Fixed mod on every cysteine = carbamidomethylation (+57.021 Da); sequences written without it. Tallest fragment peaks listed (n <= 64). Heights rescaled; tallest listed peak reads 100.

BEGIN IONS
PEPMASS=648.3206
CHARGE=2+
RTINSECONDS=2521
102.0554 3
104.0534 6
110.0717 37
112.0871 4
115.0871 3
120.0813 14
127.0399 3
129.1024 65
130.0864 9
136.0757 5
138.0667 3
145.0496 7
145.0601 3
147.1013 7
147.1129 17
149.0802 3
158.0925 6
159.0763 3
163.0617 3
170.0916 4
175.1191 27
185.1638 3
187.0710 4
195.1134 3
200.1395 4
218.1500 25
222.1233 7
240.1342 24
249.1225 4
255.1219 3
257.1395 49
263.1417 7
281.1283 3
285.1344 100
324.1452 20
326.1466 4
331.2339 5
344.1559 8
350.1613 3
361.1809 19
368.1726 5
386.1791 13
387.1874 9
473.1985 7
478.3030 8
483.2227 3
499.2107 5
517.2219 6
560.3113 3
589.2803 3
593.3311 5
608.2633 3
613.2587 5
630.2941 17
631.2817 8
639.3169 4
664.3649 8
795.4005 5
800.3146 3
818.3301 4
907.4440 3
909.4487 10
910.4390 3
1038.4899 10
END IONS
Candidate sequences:
  EKENMADFIAK, 0.99
Calculated mass: 1294.6227 Da; Matched intensity: 35%; Cleavages seen: 9 of 10; Protein match: Cilia- and flagella-associated protein 100 (FAP100, A8I4E9); Protein positions: 111-121; Taxon: Chlamydomonas reinhardtii; Measured neutral mass: 1294.627 Da
Labelled peaks: {"a1+": 102.0554, "Imm-M": 104.0534, "Imm-F": 120.0813, "y1-H2O+": 129.1024, "y1-NH3+": 130.0864, "y1+": 147.1129, "y2-H2O+": 200.1395, "y2+": 218.1500, "b2-H2O+": 240.1342, "y3+": 331.2339, "b3+": 387.1874, "y4+": 478.3030, "b4-H2O+": 483.2227, "y5+": 593.3311, "precursor-H2O++": 639.3169, "y6+": 664.3649, "y7+": 795.4005, "b7+": 818.3301, "y8+": 909.4487, "y9+": 1038.4899}

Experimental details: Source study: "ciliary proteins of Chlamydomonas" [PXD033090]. The sample material stems from Chlamydomonas reinhardtii. Conditions of this sample: strain: 21gr (CC-1690, mt+); genotype: wild type; material: cilia. Proteolytic enzyme: trypsin. Instrument: Q Exactive HF, HCD.